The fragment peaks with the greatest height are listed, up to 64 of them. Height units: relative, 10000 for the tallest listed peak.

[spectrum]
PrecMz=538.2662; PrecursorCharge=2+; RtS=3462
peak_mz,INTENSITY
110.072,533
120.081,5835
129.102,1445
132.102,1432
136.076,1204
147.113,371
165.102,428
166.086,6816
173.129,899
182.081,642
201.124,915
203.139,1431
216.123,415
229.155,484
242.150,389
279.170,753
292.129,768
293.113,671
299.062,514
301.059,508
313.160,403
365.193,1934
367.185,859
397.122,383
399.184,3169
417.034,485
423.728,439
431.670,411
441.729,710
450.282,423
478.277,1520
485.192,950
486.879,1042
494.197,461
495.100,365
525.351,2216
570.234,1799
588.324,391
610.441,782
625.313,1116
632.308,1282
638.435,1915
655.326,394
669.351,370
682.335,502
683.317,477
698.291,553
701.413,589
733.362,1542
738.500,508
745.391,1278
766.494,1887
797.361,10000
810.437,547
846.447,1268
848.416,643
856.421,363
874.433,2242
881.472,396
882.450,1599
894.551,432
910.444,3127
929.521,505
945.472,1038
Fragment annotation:
ion	m/z
b7	797.36
y1	166.09
immonium F	120.08
b7++	399.18
b8	910.44
b3	365.19
a8	882.45
b7-CH4SO	733.36
b4	478.28
b8-CH4SO	846.45
b5	625.31
y2	279.17
immonium H	110.07
b6	682.34
a4	450.28
b5++	313.16
Proposed sequence: VQHIM(+15.99)GDIF, probability 99%
Formula: C48H74N12O14S | Monoisotopic mass: 1074.5168 Da | Precursor error: +1.0 ppm | Matched intensity: 51% | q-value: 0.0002 | Protein match: Urocanate hydratase (UROC1, Q96N76) | Position in protein: 434-442 | Neutral mass: 1074.518 Da | Order taken from the database: V1-H3

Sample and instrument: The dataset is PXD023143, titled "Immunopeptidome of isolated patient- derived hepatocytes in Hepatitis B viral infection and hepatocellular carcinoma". organism=Homo sapiens. Experimental condition: extract: HLA-I bound peptides (immunoprecipitation). No protease step here; the peptides were measured undigested. The mass spectrometer used was Orbitrap Fusion Lumos, with HCD as the fragmentation method.